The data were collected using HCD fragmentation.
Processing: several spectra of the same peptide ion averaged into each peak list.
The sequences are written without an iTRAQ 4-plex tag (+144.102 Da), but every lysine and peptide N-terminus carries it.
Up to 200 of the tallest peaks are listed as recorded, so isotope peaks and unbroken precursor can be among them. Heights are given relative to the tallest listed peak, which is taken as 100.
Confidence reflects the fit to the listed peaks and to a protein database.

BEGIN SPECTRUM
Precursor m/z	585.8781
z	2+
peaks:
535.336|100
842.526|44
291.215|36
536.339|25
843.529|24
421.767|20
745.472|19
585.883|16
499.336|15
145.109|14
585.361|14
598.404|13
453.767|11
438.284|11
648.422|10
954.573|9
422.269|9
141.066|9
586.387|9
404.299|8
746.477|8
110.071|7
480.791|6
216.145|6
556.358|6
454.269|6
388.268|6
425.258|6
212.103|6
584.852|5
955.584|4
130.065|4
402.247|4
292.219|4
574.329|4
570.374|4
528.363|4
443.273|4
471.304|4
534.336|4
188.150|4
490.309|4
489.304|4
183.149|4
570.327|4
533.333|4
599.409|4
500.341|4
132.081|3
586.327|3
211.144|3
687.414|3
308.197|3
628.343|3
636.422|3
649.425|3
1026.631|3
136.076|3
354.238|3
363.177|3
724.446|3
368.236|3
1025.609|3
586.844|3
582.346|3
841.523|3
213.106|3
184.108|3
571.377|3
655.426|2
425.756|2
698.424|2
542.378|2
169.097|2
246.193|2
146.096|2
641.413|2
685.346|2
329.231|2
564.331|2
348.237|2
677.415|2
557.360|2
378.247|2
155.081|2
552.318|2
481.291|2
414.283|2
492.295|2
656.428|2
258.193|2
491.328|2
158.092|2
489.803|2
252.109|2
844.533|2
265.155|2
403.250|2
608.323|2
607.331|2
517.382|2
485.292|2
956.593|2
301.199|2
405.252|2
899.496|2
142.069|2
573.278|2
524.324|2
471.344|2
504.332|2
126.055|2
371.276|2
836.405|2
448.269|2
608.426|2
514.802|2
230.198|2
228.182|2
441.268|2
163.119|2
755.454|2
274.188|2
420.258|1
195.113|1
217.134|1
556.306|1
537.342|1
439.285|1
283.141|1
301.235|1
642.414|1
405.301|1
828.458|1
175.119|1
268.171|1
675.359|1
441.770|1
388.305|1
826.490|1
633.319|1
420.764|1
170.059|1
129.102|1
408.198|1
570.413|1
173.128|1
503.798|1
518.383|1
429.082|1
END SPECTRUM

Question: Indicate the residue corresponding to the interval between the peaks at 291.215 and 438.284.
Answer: It works out to 147.069, which fits phenylalanine (F) (residue mass 147.068).

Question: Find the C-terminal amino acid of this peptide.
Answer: K, that is, lysine.

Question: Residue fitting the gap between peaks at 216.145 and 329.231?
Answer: The difference is 113.086, which corresponds to leucine or isoleucine (L/I), residue mass 113.084.

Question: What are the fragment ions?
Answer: intact tag = 145.11; LP-CO internal = 183.15; a1 = 188.15; PP internal = 195.11; LP internal = 211.14; b1 = 216.15; y1-NH3 = 274.19; y1 = 291.22; y1 M+1 = 292.22; a2 = 301.24; LPP internal = 308.20; b2 = 329.23; PPLP internal = 405.25; y6^2+ = 421.77; y6^2+ M+1 = 422.27; y2 = 438.28; y2 M+1 = 439.29; y3 = 535.34; y3 M+1 = 536.34; y3 M+2 = 537.34; PPLPF internal = 552.32; parent^2+ = 585.88; parent^2+ M+1 = 586.39; a5 = 608.43; b5 = 636.42; y4 = 648.42; y4 M+1 = 649.43; y5 = 745.47; y5 M+1 = 746.48; y6 = 842.53; y6 M+1 = 843.53; y6 M+2 = 844.53

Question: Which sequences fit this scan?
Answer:
1. ALPPLPFK: near certain

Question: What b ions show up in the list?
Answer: b1, b2 and b5.